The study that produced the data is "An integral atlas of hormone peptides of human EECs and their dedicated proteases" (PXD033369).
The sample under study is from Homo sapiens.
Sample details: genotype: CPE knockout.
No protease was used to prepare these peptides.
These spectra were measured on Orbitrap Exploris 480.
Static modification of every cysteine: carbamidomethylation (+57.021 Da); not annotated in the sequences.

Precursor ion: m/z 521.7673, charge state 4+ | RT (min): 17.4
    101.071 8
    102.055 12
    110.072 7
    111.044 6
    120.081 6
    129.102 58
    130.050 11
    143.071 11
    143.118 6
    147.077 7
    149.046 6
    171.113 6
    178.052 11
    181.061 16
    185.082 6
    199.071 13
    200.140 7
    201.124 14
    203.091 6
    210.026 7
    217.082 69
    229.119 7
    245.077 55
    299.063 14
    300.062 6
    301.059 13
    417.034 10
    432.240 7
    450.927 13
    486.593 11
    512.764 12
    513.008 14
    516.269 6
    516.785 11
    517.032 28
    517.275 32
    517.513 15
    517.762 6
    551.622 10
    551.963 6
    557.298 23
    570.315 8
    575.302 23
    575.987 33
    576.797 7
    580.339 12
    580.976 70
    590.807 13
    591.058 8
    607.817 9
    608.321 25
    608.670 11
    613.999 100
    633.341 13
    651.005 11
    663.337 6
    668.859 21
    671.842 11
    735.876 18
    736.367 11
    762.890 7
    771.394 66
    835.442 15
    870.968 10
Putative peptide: DEVAKAQQLREEQQRQQ
Confidence: 0.99
Calculated monoisotopic mass: 2083.0406 Da | Mass error: -0.3 ppm | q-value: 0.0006
Identified fragments:
mz,ion
613.999,y15+++
580.976,y14+++
217.082,a2+
771.394,y12++
245.077,b2+
557.298,y13+++
735.876,y11++
517.513,p-NH3++++
835.442,y13++
201.124,int. EV-CO
102.055,immonium E
130.050,y1-NH3+
671.842,y10++
870.968,y14++
607.817,y9++
570.315,b10++
101.071,immonium Q
200.140,int. AK
229.119,int. EV
147.077,y1+
143.118,int. VA-CO
517.762,p-NH3++++ isotope
171.113,int. VA
663.337,y10-NH3++